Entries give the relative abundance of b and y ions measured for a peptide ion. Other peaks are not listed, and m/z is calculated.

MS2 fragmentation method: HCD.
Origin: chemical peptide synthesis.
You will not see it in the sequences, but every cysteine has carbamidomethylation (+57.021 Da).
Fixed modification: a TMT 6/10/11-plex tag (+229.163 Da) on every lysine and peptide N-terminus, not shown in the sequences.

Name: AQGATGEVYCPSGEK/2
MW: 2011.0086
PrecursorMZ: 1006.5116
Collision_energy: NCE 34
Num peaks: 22
301.207 35 b1
376.276 52 y1
429.266 38 b2
486.287 19 b3
505.318 12 y2
557.324 38 b4
562.340 29 y3
649.372 7 y4
658.372 22 b5
715.394 14 b6
746.425 100 y5
844.436 58 b7
906.455 51 y6
943.505 51 b8
1069.519 37 y7
1106.568 35 b9
1168.587 18 y8
1266.599 29 b10
1297.630 6 y9
1354.651 21 y10
1455.699 12 y11
1583.757 13 y13

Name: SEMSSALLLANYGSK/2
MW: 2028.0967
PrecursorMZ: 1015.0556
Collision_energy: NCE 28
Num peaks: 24
317.202 14 b1
376.276 37 y1
446.245 32 b2
463.308 15 y2
520.329 45 y3
577.285 27 b3
664.317 31 b4
683.393 27 y4
751.349 28 b5
797.435 53 y5
822.386 50 b6
868.473 100 y6
935.471 75 b7
981.557 78 y7
1048.555 84 b8
1094.641 57 y8
1161.639 58 b9
1207.725 27 y9
1232.676 30 b10
1278.762 14 y10
1346.719 16 b11
1365.794 10 y11
1452.826 19 y12
1583.866 14 y13

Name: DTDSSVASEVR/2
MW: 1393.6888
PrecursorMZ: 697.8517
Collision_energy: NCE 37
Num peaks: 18
175.119 49 y1
274.187 63 y2
345.197 24 b1
403.230 4 y3
446.245 6 b2
490.262 4 y4
561.272 51 b3
648.304 14 b4
660.367 6 y6
735.336 45 b5
747.400 8 y7
834.432 100 y8
905.441 31 b7
949.458 14 y9
992.473 18 b8
1050.506 47 y10
1121.516 39 b9
1220.584 16 b10

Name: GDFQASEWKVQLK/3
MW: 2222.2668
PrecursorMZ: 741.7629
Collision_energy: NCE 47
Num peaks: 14
287.192 14 b1
376.276 47 y1
402.219 100 b2
489.360 22 y2
549.287 26 b3
617.418 17 y3
630.416 3 y6 2+
677.346 41 b4
716.487 15 y4
748.383 23 b5
754.401 6 b9 2+
835.415 14 b6
964.457 24 b7
1150.537 7 b8